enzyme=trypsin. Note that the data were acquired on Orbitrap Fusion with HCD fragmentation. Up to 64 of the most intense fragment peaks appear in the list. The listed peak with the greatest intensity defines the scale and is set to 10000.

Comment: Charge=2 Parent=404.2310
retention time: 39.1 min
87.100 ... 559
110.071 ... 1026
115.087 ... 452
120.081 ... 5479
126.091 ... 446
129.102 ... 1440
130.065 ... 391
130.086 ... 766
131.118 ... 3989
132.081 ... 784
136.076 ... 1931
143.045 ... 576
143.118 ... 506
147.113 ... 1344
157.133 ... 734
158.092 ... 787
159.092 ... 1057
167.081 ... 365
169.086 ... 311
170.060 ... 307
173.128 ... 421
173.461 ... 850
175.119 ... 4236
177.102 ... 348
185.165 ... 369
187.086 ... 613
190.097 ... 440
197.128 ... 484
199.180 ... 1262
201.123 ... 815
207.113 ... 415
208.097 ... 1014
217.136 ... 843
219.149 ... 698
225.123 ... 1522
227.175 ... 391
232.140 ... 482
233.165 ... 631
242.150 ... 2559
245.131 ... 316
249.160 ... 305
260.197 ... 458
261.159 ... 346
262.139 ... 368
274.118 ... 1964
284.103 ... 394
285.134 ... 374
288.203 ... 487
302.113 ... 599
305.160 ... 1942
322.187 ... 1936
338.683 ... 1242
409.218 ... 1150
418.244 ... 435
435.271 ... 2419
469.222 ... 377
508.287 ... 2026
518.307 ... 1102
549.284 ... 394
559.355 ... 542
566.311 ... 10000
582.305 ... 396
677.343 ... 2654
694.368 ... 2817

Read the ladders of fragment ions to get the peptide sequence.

At charge 2+, a precursor m/z of 404.2310 gives a neutral mass of 806.447 Da.

y fragments, read from the C-terminus, starting with one water and one proton (19.018):
y1 175.119: +156.101 = R
y2 288.203: +113.084 = L/I
y3 435.271: +147.068 = F
y4 566.311: +131.040 = M
y? 694.368: +128.057 = maybe Q, or A + G; order not shown
MH+ exceeds the last y ion by 113.09, corresponding to L/I

Partial sequence: L<gap 128.057>MFLR. Any L could be I.

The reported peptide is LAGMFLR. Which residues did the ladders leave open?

128.057: AG, 128.059 by calculation
Calculated mass 806.447 Da; observed 806.447 Da.

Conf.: high
Fragment ions: y(1) (175.119); y(2) (288.203); y(3) (435.271); y(4) (566.311); y(6) (694.368); b(3) (242.150); y(1)-NH3 (158.092); y(3)-NH3 (418.244); y(4)-NH3 (549.284); y(6)-NH3 (677.343); a(2) (157.133); int FL-CO (233.165); int FL (261.159); imm F (120.081)